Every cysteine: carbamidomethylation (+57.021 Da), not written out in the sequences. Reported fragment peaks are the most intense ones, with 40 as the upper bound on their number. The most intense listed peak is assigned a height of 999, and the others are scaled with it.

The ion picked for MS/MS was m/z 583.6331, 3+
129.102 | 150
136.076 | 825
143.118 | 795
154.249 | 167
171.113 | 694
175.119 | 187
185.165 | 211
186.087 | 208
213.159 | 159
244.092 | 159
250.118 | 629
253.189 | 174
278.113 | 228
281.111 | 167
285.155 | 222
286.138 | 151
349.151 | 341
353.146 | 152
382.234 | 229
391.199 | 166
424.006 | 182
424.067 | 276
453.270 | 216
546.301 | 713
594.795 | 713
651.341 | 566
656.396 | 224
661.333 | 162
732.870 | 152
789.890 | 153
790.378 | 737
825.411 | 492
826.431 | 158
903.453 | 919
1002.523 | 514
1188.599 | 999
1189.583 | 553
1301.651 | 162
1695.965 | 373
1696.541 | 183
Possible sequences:
- VANYLGEVLEDQRDK | confident
Elemental formula: C75H121N21O27 | Share of listed intensity explained: 78% | Bonds covered: 10 of 14 | From protein: V-type proton ATPase subunit C (Vha44, Q9V7N5) | Species: Drosophila melanogaster | Stretches of unproven order: G6-E7, Q12-K15
Interpreted peaks: 129.102 = y1-H2O, 136.076 = imm(Y), 143.118 = a2, 171.113 = b2, 185.165 = internal VL-CO, 186.087 = internal AN, 213.159 = internal VL, 244.092 = internal DQ, 250.118 = internal NY-CO, 278.113 = internal NY, 285.155 = b3, 286.138 = internal GEV, 349.151 = internal ANY, 391.199 = internal NYL, 546.301 = y4, 594.795 = y10²⁺, 651.341 = y11²⁺, 661.333 = y5, 732.870 = y12²⁺, 789.890 = y13²⁺, 790.378 = y6, 825.411 = y14²⁺, 903.453 = y7, 1002.523 = y8, 1188.599 = y10, 1301.651 = y11

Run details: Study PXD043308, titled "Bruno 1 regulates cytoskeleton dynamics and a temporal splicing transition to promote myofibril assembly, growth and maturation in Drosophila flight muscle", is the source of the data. Sample organism: Drosophila melanogaster. Proteolysis was carried out with trypsin. MS instrument: Q Exactive HF | fragmentation: HCD.